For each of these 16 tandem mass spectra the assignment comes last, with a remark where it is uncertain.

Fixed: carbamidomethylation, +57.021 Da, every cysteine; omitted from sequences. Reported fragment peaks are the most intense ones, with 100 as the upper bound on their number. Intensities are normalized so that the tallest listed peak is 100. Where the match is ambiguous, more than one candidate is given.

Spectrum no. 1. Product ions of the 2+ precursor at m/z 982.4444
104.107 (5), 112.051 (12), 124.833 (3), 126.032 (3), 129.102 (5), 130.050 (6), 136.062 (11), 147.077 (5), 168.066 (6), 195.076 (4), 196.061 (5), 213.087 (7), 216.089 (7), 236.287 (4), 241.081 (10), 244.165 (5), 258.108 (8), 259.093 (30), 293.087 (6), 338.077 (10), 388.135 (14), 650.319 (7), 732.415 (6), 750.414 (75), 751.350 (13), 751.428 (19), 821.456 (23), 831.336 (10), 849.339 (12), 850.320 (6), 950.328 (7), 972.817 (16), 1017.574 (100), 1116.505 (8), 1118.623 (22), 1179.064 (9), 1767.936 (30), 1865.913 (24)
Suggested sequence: VS(ph)PSDS(ph)LTPVAPPPNTPK - 0.40; VS(ph)PS(ph)DSLTPVAPPPNTPK - 0.35; VSPS(ph)DS(ph)LTPVAPPPNTPK - 0.10
Positional isomers that this scan does not fully resolve.
Neutral mass: 1962.874 Da
Peak assignments (best match): 1017.574 y10, 750.414 y7, 821.456 y8, 1118.623 y11, 751.428 y7 isotope, 849.339 b8-H3PO4, 1116.505 b11-H3PO4, 244.165 y2, 129.102 y1-H2O

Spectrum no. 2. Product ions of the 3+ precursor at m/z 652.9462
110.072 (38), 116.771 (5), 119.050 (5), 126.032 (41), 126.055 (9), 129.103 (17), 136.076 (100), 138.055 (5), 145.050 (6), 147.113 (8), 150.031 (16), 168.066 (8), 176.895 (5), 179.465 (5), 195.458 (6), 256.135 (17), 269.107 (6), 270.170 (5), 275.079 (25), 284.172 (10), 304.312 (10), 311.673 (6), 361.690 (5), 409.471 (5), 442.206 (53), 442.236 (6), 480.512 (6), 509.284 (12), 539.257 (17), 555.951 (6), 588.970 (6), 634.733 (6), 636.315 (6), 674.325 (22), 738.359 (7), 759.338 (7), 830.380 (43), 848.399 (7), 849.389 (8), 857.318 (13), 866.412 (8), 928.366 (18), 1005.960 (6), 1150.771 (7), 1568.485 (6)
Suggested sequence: RSES(ph)PYGAYQDNPQHK - 0.90; RS(ph)ESPYGAYQDNPQHK - 0.10
Positional isomers that this scan does not fully resolve.
Chemical formula: C80H118N25O31P
Mass error: +0.2 ppm
Neutral mass: 1955.817 Da
Peak assignments (best match): 136.076 immonium Y, 442.206 b4-H3PO4, 830.380 b8-H3PO4, 110.072 immonium H, 928.366 b8, 539.257 b5-H3PO4, 129.103 y1-H2O, 857.318 b7, 509.284 y4, 284.172 y2, 147.113 y1, 849.389 y7-NH3, 866.412 y7, 759.338 b7-H3PO4, 848.399 y7-H2O, 738.359 y6

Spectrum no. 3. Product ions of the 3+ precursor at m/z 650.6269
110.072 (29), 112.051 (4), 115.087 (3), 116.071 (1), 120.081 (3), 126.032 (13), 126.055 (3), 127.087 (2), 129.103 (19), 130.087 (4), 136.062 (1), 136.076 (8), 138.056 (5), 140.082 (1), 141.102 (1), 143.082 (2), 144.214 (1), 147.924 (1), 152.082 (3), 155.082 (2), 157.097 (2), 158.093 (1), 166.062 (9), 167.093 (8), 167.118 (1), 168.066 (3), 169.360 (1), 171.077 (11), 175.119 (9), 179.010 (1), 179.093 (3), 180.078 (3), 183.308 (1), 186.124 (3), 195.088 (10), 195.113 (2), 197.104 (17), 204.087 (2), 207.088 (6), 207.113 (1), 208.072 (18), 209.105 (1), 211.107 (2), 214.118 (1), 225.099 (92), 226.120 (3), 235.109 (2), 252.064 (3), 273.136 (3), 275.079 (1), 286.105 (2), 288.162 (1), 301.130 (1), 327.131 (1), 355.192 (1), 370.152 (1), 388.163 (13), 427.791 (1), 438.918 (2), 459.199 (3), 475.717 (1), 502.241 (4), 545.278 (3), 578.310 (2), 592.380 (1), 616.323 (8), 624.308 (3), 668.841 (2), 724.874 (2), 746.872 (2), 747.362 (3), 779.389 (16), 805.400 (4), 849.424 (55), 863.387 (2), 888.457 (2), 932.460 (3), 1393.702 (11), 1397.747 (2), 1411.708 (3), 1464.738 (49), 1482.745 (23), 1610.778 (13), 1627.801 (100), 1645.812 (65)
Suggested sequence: SHYAGTFRT(ph)PQAQYSR - 0.90; SHYAGT(ph)FRTPQAQYSR - 0.05
Positional isomers that this scan does not fully resolve.
Chemical formula: C82H121N26O28P
Mass error: +0.4 ppm
Neutral mass: 1948.859 Da
Peak assignments (best match): 1627.801 y14-H3PO4, 225.099 b2, 849.424 y7, 1464.738 y13-H3PO4, 110.072 immonium H, 197.104 a2, 388.163 b3, 1393.702 y12-H3PO4, 175.119 y1, 136.076 immonium Y, 207.088 b2-H2O, 502.241 b9-H3PO4++, 120.081 immonium F, 459.199 b4, 932.460 y8-H3PO4, 624.308 y5, 226.120 internal PQ, 273.136 internal HY-CO, 668.841 y11-H3PO4++, 235.109 internal YA, 863.387 y14++, 370.152 b3-H2O, 158.093 y1-NH3, 207.113 internal YA-CO, 301.130 internal HY

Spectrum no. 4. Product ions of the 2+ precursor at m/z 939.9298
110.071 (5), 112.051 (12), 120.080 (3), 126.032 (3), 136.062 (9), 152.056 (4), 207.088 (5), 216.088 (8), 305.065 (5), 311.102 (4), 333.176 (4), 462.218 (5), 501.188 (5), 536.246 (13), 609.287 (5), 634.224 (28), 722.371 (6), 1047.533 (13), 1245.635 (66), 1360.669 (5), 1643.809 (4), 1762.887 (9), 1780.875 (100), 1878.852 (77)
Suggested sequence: HS(ph)ITDPTPIDLFEADK - 0.99
Chemical formula: C80H124N19O31P
Mass error: +0.1 ppm
Neutral mass: 1877.845 Da
Peak assignments: 1878.852 p, 1245.635 y11, 634.224 b5, 536.246 b5-H3PO4, 1047.533 y9, 722.371 y6, 207.088 b2-H3PO4, 1360.669 y12, 305.065 b2, 501.188 b4-H2O, 462.218 y4, 110.071 immonium H, 609.287 y5, 333.176 y3, 1643.809 y15-H3PO4, 120.080 immonium F

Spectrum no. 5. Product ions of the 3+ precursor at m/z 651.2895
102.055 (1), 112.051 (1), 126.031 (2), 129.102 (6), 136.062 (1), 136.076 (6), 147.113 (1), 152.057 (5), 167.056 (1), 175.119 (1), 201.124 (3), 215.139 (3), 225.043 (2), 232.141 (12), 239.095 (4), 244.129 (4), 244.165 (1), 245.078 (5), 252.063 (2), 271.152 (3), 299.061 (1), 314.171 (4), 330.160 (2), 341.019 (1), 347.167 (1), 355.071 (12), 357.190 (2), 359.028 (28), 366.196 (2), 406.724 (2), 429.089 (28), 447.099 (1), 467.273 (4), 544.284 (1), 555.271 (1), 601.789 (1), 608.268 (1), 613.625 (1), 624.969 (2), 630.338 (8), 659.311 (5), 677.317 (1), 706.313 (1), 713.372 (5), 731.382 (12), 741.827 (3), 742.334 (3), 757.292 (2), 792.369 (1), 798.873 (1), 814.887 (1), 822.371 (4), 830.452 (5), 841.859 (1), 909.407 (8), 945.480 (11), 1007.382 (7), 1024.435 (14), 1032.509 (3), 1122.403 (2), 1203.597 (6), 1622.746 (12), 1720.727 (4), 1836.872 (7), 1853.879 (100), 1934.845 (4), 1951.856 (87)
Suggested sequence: NRPVYTVDSYDS(ph)KDGR - 0.99
Chemical formula: C79H123N24O32P
Mass error: -0.3 ppm
Neutral mass: 1950.847 Da
Peak assignments: 1951.856 p, 1024.435 y9-H3PO4, 731.382 b6, 1622.746 b14-H3PO4, 232.141 y2, 945.480 b8, 909.407 y8-H3PO4, 630.338 b5, 1007.382 y8, 830.452 b7, 659.311 y6-H3PO4, 713.372 b6-H2O, 1720.727 b14, 467.273 b4, 822.371 y7-H3PO4, 271.152 b2, 1032.509 b9, 366.196 b6++, 1122.403 y9, 406.724 b7-H2O++, 357.190 b6-H2O++, 330.160 y6-H3PO4++, 757.292 y6, 347.167 y3, 175.119 y1, 544.284 y5-H3PO4, 792.369 y14-H3PO4++

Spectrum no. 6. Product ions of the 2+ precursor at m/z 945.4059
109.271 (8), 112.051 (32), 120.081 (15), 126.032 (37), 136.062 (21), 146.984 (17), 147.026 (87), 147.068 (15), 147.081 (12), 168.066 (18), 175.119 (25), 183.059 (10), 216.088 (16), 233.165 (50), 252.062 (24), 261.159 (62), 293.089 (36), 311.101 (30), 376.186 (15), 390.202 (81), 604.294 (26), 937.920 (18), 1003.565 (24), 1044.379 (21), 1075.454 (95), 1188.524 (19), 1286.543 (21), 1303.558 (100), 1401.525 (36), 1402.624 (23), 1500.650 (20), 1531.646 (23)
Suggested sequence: IFEVDIES(ph)DEEETVR - 0.65; IFEVDIESDEEET(ph)VR - 0.35
Positional isomers that this scan does not fully resolve.
Neutral mass: 1888.797 Da
Peak assignments (best match): 1303.558 y11-H3PO4, 1075.454 y9-H3PO4, 390.202 b3, 261.159 b2, 233.165 a2, 1401.525 y11, 604.294 b5, 175.119 y1, 1402.624 y12-H3PO4, 1531.646 y13-H3PO4, 1044.379 y8, 1286.543 y10, 1500.650 y12, 1188.524 y10-H3PO4, 376.186 internal FEV, 120.081 immonium F

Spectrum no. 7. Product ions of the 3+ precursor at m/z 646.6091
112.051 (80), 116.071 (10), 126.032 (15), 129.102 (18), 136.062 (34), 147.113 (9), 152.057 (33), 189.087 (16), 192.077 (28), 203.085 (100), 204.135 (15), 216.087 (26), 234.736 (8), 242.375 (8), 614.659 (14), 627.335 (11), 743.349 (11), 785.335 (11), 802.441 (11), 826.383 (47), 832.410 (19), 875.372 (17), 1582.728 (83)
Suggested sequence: STS(ph)PSSQHDVDEAEIAGK - 0.65; STSPS(ph)SQHDVDEAEIAGK - 0.10; STSPSS(ph)QHDVDEAEIAGK - 0.10
Positional isomers that this scan does not fully resolve.
Neutral mass: 1936.805 Da
Peak assignments (best match): 1582.728 y15, 826.383 y16-H3PO4++, 832.410 y8, 129.102 y1-H2O, 875.372 y16++, 189.087 b2, 204.135 y2, 743.349 y14++, 147.113 y1

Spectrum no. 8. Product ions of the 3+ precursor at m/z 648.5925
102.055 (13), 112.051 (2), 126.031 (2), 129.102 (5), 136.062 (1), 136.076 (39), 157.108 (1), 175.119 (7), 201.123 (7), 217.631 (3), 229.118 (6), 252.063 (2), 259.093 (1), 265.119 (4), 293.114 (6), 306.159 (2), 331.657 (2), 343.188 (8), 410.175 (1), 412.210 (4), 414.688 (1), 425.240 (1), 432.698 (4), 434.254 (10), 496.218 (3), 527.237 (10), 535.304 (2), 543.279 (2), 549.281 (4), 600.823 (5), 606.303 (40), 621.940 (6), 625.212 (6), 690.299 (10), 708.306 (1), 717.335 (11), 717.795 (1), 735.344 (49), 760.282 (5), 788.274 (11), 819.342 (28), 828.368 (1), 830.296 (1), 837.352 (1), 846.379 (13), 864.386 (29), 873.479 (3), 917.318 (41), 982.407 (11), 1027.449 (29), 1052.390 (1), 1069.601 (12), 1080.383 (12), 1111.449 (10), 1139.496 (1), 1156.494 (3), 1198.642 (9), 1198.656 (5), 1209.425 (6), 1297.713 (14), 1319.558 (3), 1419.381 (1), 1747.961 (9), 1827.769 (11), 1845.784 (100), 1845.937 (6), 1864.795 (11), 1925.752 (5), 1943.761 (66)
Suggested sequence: RWS(ph)DYEYEEGDKMR - 0.99
Chemical formula: C80H115N22O31PS
Mass error: -0.0 ppm
Neutral mass: 1942.756 Da
Peak assignments: 1943.761 p, 735.344 y6, 917.318 b6, 606.303 y5, 136.076 immonium Y, 864.386 y7, 1027.449 y8, 819.342 b6-H3PO4, 102.055 immonium E, 846.379 y7-H2O, 1080.383 b7, 717.335 y6-H2O, 788.274 b5, 982.407 b7-H3PO4, 434.254 y3, 690.299 b5-H3PO4, 527.237 b4-H3PO4, 1111.449 b8-H3PO4, 343.188 b2, 175.119 y1, 1209.425 b8, 293.114 internal YE, 625.212 b4, 760.282 a5, 432.698 y7++, 265.119 internal YE-CO, 549.281 y4, 412.210 b3-H3PO4, 1156.494 y9, 217.631 y3++, 1319.558 y10, 306.159 y2, 717.795 y11++, 1052.390 a7, 259.093 internal EE, 410.175 b6-H3PO4++, 157.108 y1-H2O

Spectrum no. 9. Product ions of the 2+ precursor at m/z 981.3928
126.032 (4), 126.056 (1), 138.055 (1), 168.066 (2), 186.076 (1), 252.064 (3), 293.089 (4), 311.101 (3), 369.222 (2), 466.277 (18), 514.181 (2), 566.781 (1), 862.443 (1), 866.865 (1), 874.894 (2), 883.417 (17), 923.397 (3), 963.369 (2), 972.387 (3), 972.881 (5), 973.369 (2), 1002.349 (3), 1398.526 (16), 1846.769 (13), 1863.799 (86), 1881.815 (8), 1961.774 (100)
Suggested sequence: DDNFEEHDGRNS(ph)PPPR - 0.90
Chemical formula: C77H113N26O33P
Mass error: +0.5 ppm
Neutral mass: 1960.771 Da
Peak assignments: 1961.774 p, 466.277 y4, 1398.526 b12-H3PO4, 1846.769 y15, 972.881 p-NH3++, 1002.349 b8, 972.387 p-H2O++, 973.369 p-NH3++ isotope, 369.222 y3, 874.894 y15-H3PO4++, 862.443 y8-H3PO4

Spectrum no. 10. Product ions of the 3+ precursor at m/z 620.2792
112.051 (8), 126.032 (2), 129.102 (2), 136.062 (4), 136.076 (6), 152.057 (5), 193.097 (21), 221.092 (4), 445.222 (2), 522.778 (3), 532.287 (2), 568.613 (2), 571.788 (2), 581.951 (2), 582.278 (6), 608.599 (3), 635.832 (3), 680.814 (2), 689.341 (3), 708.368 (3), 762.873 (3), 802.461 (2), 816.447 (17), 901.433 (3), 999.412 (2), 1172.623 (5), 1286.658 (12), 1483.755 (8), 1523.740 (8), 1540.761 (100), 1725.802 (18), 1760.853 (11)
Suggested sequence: GYGS(ph)QNQLDQRPPYR - 0.90; GY(ph)GSQNQLDQRPPYR - 0.10
Positional isomers that this scan does not fully resolve.
Chemical formula: C76H116N25O28P
Mass error: -0.1 ppm
Neutral mass: 1857.816 Da
Peak assignments (best match): 1540.761 y13-H3PO4, 193.097 a2, 816.447 y6, 1286.658 y10, 136.076 immonium Y, 1172.623 y9, 221.092 b2, 522.778 y8++, 532.287 y4

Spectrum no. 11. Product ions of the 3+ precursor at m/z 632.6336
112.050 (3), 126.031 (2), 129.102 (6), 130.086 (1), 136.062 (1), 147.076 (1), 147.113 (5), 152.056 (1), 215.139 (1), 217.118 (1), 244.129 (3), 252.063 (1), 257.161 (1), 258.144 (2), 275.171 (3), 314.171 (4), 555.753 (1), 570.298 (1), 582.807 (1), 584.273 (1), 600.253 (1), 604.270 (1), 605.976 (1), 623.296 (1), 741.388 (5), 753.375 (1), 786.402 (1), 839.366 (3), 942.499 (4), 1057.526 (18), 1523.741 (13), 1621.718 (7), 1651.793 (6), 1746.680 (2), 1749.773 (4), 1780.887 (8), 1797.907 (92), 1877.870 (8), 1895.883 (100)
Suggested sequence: RLSLS(ph)SDDRPPSTEQK - 0.40; RLS(ph)LSSDDRPPSTEQK - 0.35; RLSLSS(ph)DDRPPSTEQK - 0.15
Positional isomers that this scan does not fully resolve.
Neutral mass: 1894.879 Da
Peak assignments (best match): 1895.883 p, 1057.526 y9, 1523.741 b14-H3PO4, 1621.718 b14, 129.102 y1-H2O, 1651.793 b15-H3PO4, 741.388 b7-H3PO4, 147.113 y1, 942.499 y8, 1749.773 b15, 244.129 y4-H2O++, 275.171 y2, 839.366 b7, 258.144 y2-NH3, 786.402 y7, 555.753 b9++, 257.161 y2-H2O, 130.086 y1-NH3, 604.270 b10++

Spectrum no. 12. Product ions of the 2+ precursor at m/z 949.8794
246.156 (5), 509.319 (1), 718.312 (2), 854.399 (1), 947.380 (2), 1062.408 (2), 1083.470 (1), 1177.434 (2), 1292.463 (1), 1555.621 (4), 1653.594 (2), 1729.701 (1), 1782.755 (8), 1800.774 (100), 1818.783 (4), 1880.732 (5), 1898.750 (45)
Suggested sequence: VARLS(ph)DDDNDNENDAR - 0.90
Chemical formula: C69H112N25O36P
Mass error: +0.2 ppm
Neutral mass: 1897.744 Da
Peak assignments: 1898.750 p, 246.156 y2, 1555.621 b14-H3PO4, 718.312 y6, 1177.434 y10, 1653.594 b14, 1062.408 y9, 947.380 y8, 1292.463 y11, 1083.470 b10-H3PO4, 854.399 b8-H3PO4, 509.319 b5-H3PO4

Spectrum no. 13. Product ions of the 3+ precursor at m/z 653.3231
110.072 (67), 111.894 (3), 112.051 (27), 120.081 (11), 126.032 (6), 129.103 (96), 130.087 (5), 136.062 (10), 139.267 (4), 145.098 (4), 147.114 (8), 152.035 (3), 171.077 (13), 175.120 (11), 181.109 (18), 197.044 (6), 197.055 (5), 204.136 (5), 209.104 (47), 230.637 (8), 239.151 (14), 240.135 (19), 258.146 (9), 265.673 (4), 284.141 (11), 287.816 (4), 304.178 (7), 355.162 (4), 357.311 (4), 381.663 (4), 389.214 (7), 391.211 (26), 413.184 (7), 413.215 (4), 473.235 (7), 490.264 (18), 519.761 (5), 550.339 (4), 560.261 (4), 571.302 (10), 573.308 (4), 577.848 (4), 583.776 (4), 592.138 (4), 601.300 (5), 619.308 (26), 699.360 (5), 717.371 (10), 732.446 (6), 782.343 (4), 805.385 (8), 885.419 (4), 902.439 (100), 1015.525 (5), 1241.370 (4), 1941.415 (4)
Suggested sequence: HAIS(ph)PTQKLPWETNQK - 0.95
Chemical formula: C84H133N24O28P
Mass error: +0.8 ppm
Neutral mass: 1956.947 Da
Peak assignments: 902.439 y7, 129.103 y1-H2O, 110.072 immonium H, 209.104 b2, 391.211 b4-H3PO4, 619.308 y5, 181.109 a2, 490.264 y4, 284.141 internal PW, 717.371 b7-H3PO4, 258.146 y2-NH3, 805.385 y6, 147.114 y1, 413.184 internal PWE, 304.178 b3-H2O, 389.214 y3, 473.235 y4-NH3, 1015.525 y8, 519.761 b9-H2O++, 130.087 y1-NH3, 601.300 y5-H2O, 885.419 y7-NH3

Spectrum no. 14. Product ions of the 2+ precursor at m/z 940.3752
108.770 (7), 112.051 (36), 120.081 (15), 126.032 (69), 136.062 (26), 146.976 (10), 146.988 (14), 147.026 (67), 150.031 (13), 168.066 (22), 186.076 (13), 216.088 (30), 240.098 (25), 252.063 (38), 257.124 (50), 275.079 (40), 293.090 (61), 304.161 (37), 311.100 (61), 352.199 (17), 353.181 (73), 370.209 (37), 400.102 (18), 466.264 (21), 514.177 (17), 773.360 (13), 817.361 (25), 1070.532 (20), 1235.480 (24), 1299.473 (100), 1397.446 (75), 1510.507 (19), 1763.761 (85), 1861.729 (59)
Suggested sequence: QQLISFEDAM(ox)S(ph)DDER - 0.80; QQLIS(ph)FEDAM(ox)SDDER - 0.05
Positional isomers that this scan does not fully resolve.
Neutral mass: 1878.736 Da
Peak assignments (best match): 1299.473 y11-H3PO4, 1397.446 y11, 353.181 b3-NH3, 257.124 b2, 304.161 y2, 370.209 b3, 240.098 b2-NH3, 466.264 b4-NH3, 1510.507 y12, 352.199 b3-H2O, 120.081 immonium F

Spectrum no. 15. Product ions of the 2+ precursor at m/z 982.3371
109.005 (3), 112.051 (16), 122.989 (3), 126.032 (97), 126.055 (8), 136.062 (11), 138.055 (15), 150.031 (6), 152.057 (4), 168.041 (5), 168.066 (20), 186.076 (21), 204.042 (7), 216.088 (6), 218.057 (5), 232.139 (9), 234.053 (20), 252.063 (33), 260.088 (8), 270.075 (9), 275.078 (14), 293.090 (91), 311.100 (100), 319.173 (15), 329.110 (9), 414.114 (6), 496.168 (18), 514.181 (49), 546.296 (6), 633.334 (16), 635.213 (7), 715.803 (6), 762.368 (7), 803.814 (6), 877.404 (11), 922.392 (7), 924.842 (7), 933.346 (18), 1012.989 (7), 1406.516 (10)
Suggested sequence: GSDAES(ph)DDDDDESGGLSGR - 0.90
Chemical formula: C69H107N22O43P
Mass error: -0.2 ppm
Neutral mass: 1962.660 Da
Peak assignments: 933.346 p-H3PO4++, 633.334 y7, 319.173 y3, 877.404 y9, 1406.516 y14-H3PO4, 232.139 y2, 260.088 b3, 762.368 y8, 803.814 y16-H3PO4++, 546.296 y6

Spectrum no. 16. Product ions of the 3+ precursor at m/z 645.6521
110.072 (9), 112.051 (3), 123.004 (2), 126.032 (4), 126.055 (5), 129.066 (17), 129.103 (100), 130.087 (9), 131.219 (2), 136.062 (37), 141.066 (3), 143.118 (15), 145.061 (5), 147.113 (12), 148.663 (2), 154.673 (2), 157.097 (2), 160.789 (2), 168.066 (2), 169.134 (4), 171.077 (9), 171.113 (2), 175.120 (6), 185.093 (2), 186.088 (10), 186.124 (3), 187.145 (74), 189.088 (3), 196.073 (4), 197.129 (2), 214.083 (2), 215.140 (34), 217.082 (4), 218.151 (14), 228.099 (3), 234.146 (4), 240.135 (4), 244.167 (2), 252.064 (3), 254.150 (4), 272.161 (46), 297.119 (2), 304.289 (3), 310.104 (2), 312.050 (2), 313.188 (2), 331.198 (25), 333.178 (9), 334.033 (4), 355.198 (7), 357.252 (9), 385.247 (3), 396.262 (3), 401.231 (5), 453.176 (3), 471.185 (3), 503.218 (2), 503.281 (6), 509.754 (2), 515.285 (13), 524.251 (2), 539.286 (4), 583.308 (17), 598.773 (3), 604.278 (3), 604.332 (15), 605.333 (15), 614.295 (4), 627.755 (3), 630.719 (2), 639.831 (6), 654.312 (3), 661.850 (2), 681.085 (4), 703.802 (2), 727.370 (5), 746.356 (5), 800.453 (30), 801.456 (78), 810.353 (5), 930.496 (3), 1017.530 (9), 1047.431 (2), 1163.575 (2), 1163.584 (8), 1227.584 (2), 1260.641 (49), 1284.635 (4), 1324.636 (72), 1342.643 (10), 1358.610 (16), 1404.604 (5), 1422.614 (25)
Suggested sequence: TLGIKPPGEM(ox)GRS(ph)PSPSK - 0.95
Chemical formula: C79H136N23O29PS
Mass error: +0.6 ppm
Neutral mass: 1933.934 Da
Peak assignments: 129.103 y1-H2O, 187.145 a2, 1324.636 y13-H3PO4, 272.161 b3, 215.140 b2, 331.198 y3, 1422.614 y13, 1358.610 y13-CH4SO, 515.285 y5, 147.113 y1, 130.087 y1-NH3, 357.252 a4, 1404.604 y13-H2O, 614.295 y12-H3PO4++, 234.146 y2, 254.150 b3-H2O, 396.262 internal GIKP, 385.247 b4, 244.167 a3, 661.850 b13-H3PO4++, 197.129 b2-H2O, 1227.584 y12-H3PO4, 313.188 y3-H2O, 157.097 y3-H2O++

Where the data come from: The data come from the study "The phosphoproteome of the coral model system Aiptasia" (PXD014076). The sample was sourced from Exaiptasia diaphana. The digesting enzyme was trypsin. Fragments with a clear isotope pattern were recalculated as singly charged ions.